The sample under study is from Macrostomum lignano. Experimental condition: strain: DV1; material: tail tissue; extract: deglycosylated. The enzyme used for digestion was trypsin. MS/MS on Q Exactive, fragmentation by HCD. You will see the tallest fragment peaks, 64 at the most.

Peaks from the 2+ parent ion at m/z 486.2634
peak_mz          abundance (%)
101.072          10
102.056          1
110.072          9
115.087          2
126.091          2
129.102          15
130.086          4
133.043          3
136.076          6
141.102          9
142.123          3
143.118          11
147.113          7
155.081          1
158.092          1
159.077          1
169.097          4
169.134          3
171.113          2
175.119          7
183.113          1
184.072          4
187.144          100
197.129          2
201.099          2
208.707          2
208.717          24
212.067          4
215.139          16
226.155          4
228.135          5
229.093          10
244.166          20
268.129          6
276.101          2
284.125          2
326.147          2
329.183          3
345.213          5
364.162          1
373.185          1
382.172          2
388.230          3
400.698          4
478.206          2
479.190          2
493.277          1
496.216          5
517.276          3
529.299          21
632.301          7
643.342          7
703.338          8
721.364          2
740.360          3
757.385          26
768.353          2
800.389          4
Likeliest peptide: TLNNPSTPK
Assignment confidence: 99%
Modifications: none | Formula: C41H70N12O15 | Cleavages seen: 6 of 8 | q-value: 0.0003 | Residues whose order the peaks leave open: T1-L2, P5-S6
Annotated peaks:
mz,ion
129.102,y1-18
130.086,y1-17
147.113,y1
187.144,a2
197.129,b2-18
201.099,int. NN-28
215.139,b2
226.155,y2-18
228.135,int. LN
229.093,int. NN
244.166,y2
326.147,int. NNP
329.183,b3
345.213,y3
529.299,y5
643.342,y6
740.360,y7-17
757.385,y7